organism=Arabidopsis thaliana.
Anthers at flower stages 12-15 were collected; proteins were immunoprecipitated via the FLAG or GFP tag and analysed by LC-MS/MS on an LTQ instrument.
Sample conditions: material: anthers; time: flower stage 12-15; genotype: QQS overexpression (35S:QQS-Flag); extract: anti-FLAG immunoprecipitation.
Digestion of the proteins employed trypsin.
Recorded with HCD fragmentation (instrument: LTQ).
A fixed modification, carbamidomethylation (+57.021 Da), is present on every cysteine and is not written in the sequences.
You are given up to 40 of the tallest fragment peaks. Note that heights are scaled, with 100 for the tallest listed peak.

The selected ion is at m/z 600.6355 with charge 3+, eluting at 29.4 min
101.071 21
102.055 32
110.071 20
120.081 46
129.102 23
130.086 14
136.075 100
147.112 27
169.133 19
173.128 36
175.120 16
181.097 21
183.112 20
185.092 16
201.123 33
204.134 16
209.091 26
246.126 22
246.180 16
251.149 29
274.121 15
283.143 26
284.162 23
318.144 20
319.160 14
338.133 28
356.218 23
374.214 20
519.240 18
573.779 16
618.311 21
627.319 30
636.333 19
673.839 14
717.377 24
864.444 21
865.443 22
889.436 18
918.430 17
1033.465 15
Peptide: QPEVSILDYQSQQHK [90%]
Precursor mass error: -0.2 ppm | Explained intensity: 54% | Bonds covered: 5 of 14 | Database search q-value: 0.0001 | Order taken from the database: Q1-V4, S5-I6, D8-Q10, S11-H14
Fragment annotation:
  101.071 a1
  102.055 Imm-E
  110.071 Imm-H
  129.102 y1-H2O
  130.086 y1-NH3
  136.075 Imm-Y
  147.112 y1
  173.128 internal SI-CO
  183.112 internal SI-H2O
  201.123 internal SI
  209.091 b2-NH3
  338.133 b3-NH3
  573.779 y9(2+)
  627.319 y5
  636.333 b6-H2O
  673.839 y11(2+)
  864.444 b8-H2O
  865.443 b8-H2O M+1
  1033.465 y8
Probably mixed in: TTVITQGADPVVVAEDGK, charge 3, m/z 600.65; its peaks: y2 204.134, y3 319.160, y5 519.240, y6 618.311, y7 717.377